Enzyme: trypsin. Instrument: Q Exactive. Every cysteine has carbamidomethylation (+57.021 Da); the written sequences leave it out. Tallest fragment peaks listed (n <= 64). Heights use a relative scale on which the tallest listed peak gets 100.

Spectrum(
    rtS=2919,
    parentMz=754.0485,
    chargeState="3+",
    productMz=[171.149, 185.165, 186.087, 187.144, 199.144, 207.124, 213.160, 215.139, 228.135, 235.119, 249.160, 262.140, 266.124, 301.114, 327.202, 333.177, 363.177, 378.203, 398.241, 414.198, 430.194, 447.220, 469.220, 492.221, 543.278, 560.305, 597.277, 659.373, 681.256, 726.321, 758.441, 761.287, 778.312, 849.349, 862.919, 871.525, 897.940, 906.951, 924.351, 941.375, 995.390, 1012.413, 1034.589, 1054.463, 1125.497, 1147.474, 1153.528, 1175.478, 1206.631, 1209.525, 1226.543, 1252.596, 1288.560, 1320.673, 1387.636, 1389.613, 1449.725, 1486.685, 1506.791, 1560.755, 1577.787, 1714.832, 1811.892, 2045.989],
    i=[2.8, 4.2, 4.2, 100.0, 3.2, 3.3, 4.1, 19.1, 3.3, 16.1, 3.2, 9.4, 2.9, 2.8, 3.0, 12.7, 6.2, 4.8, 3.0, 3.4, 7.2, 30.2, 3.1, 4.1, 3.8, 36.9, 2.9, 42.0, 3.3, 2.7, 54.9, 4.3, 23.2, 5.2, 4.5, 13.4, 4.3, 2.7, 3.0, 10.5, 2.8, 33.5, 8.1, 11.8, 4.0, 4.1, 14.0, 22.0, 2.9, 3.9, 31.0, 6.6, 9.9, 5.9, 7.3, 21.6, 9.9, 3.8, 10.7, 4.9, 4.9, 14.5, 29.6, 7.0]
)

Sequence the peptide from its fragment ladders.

The 3+ precursor at m/z 754.0485 corresponds to a neutral mass of 2259.124 Da.

y ladder from the C-terminus, baseline water + proton = 19.018:
y2 262.140: +243.122 = maybe D + K, or R + S; order not shown
y3 333.177: +71.037 = A
y4 447.220: +114.043 = N
y5 560.305: +113.085 = L/I
y6 659.373: +99.068 = V
y7 758.441: +99.068 = V
y8 871.525: +113.084 = L/I
y9 1034.589: +163.064 = Y
y11 1206.631: +172.042 = maybe D + G; order not shown
y12 1320.673: +114.042 = N
y13 1449.725: +129.052 = E
y14 1577.787: +128.062 = Q
y15 1714.832: +137.045 = H
y16 1811.892: +97.060 = P
y18 2045.989: +234.097 = maybe A + Y, or F + S, or H + P; order not shown
Last y -> MH+ (whole peptide): 214.14 = maybe L/I + T; order not shown

For the b series, read from the N-terminus and start from a proton (1.007):
b2 215.139: +214.132 = maybe L/I + T; order not shown
b3 378.203: +163.064 = Y
b? 1226.543: +848.340 = a gap (residues unknown)
b? 1389.613: +163.070 = Y

The complement of y 1811.892 lies 71.04 from b 378.203: A

Together the steps give <214.132>YAPHQEN<172.042>YLVVLNA<243.122>, with each open stretch written as its mass. L stands for leucine or isoleucine, which have the same mass.

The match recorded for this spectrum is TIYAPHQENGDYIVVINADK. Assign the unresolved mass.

TI accounts for the 214.132 gap (calc. 214.132).
GD accounts for the 172.042 gap (calc. 172.048).
DK accounts for the 243.122 gap (calc. 243.122).
Total: 2259.117 Da calculated, 2259.124 Da from the precursor.

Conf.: 0.99
Peak assignments:
171.15,internal VV-CO
185.17,internal IV-CO
186.09,internal NA
187.14,a2
199.14,internal VV
207.12,internal PH-CO
213.16,internal IV
215.14,b2
228.14,internal IN
235.12,internal PH
262.14,y2
266.12,internal HQ
301.11,internal ENG
327.20,internal VIN
333.18,y3
363.18,internal PHQ
378.20,b3
398.24,internal VINA
414.20,internal INAD
430.19,y4-NH3
447.22,y4
469.22,internal YAPH
492.22,internal PHQE
543.28,y5-NH3
560.31,y5
659.37,y6
758.44,y7
871.53,y8
897.94,y16-NH3++
1034.59,y9
1206.63,y11
1209.53,b11-NH3
1226.54,b11
1320.67,y12
1389.61,b12
1449.73,y13
1560.76,y14-NH3
1577.79,y14
1714.83,y15
1811.89,y16
2045.99,y18